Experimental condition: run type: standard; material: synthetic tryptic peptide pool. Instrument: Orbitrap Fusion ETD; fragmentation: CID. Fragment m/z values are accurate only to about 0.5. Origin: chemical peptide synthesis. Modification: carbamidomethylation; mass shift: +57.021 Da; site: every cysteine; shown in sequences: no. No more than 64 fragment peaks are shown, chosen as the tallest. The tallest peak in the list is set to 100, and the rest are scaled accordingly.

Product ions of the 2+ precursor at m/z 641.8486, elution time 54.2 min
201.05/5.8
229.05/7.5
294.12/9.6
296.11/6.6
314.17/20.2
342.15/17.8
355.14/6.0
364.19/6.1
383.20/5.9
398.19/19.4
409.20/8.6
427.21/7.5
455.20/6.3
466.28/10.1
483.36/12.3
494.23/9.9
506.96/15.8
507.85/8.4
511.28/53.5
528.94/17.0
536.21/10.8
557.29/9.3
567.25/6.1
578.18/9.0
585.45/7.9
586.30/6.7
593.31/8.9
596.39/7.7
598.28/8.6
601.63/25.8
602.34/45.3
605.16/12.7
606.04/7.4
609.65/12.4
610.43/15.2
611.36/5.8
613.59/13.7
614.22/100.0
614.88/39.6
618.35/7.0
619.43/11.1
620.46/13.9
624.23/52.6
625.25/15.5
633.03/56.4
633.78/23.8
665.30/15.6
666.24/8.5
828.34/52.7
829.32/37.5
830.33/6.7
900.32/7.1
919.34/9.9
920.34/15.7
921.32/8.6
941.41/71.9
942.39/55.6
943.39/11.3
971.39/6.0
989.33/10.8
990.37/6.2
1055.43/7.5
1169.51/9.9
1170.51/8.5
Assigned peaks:
y2: 294.12
y4: 536.21
y5: 665.30
y6: 828.34
y7: 941.41
y9: 1169.51
y9(2+): 585.45
b2: 229.05
b3: 342.15
b4: 455.20
b5: 618.35
b8: 989.33
b8-H2O: 971.39
a2: 201.05
a3: 314.17
a4: 427.21
precursor-H2O(2+): 633.03
y5 13C: 666.24
b8 13C: 990.37
y9 13C: 1170.51
Putative peptide: LN[+0.9840]ILYELEFK
Certainty: very strong
PTMs: deamidation on N2
Monoisotopic mass: 1281.6857 Da
Precursor error: -2.3 ppm
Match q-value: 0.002
Precursor neutral mass: 1281.683 Da
Order not fixed by the main ion series: L7-E8, F9-K10